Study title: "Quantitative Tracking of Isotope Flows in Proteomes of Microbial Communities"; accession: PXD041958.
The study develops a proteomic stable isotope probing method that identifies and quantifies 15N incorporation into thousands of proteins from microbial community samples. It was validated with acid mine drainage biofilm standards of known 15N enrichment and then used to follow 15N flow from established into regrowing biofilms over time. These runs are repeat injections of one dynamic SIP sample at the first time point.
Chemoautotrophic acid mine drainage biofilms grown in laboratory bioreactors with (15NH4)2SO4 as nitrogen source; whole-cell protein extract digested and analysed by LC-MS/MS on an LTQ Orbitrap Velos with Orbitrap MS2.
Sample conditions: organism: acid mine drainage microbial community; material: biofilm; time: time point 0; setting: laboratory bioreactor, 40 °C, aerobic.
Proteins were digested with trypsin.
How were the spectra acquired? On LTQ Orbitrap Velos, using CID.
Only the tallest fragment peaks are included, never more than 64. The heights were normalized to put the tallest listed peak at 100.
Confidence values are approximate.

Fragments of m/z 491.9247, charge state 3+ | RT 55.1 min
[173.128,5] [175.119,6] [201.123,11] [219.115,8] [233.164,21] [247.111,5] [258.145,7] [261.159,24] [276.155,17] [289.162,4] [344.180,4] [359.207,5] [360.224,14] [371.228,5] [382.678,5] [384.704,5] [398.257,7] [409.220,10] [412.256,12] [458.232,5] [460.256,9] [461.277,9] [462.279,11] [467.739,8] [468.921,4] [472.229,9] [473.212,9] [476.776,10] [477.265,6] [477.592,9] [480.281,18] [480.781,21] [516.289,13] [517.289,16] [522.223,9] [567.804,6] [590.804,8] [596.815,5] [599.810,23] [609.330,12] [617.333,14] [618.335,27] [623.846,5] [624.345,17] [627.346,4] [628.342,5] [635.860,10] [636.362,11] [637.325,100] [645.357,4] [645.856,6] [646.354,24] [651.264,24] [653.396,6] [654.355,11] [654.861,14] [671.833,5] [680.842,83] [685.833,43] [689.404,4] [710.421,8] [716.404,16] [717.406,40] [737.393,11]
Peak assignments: a2 (173.128), b2 (201.123), b3 (258.145), y2 (276.155), y6^2+ (382.678), b9^2+ (412.256), b10^2+ (476.776), y4 (522.223), b12-H2O^2+ (590.804), b12^2+ (599.810), y12^2+ (637.325), y5 (651.264), b7 (653.396), y13-H2O^2+ (671.833), y13^2+ (680.842), b8 (710.421)
Proposed peptide: LSGKPGLGIEMDEK [very high]
Modified residues: none; Calculated mass: 1472.7545 Da; Precursor error: -1.5 ppm; Backbone bonds with an ion: 8 of 13; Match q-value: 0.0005; Precursor neutral mass: 1472.752 Da; Order not shown by the fragments: K4-L7, M11-D12, E13-K14